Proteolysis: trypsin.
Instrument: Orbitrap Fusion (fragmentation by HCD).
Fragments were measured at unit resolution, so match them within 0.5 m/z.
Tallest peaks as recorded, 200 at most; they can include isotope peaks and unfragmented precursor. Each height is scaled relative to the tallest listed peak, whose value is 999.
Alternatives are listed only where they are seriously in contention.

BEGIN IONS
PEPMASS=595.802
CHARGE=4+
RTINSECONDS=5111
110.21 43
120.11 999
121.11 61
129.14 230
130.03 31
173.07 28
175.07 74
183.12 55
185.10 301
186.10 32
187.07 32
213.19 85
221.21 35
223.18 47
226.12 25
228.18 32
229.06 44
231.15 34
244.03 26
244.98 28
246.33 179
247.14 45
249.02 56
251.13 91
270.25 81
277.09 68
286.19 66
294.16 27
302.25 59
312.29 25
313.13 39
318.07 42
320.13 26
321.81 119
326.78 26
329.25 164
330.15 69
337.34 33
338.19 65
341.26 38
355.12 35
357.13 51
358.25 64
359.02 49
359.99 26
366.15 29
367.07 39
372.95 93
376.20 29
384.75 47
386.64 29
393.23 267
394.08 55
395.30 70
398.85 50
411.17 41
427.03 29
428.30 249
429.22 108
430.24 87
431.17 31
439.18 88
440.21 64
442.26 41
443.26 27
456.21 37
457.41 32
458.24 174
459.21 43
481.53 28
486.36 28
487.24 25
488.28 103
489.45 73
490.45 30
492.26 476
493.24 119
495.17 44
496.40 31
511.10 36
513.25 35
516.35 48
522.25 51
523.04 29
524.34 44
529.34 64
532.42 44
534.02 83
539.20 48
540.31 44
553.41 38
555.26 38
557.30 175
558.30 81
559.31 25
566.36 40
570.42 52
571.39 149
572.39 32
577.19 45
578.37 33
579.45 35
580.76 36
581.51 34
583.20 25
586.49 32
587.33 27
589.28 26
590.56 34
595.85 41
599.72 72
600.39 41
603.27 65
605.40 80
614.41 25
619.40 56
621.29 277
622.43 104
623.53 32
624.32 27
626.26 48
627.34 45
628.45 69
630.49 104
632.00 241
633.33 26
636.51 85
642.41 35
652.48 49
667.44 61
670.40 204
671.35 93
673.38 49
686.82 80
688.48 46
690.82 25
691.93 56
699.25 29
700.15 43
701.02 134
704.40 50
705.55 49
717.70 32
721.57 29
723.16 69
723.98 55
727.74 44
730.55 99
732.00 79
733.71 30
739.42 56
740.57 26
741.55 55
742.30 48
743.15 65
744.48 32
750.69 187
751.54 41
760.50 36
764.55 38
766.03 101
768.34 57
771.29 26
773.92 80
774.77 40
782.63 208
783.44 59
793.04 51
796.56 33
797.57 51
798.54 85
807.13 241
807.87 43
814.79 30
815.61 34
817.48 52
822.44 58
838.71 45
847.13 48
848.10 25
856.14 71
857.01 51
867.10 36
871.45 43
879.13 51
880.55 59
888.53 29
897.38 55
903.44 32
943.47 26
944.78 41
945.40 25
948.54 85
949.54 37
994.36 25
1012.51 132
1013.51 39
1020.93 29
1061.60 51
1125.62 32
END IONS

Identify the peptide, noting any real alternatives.
IVKDDVFTSIHIDEFEVM(ox)AR
Reliability: confident, 99%
Next best: n/a

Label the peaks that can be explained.
- imm(F), 120.11
- y4, 492.26
- a2, 185.10
- y5, 621.29
- y3, 393.23
- a4, 428.30
- y10²⁺, 632.00
- b14²⁺, 807.13
- y13²⁺, 782.63
- b6, 670.40
- y2, 246.33
- b5, 571.39
- y8, 1012.51
- y4 isotope, 493.24
- b16³⁺, 630.49
- y5 isotope, 622.43
- y12³⁺, 488.28
- b6 isotope, 671.35
- b2, 213.19
- y3 isotope, 394.08
- b7, 817.48
- y8 isotope, 1013.51
- b3, 341.26
- b5 isotope, 572.39

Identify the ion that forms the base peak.
What appears at m/z 120.11 is imm(F), namely the immonium ion of phenylalanine.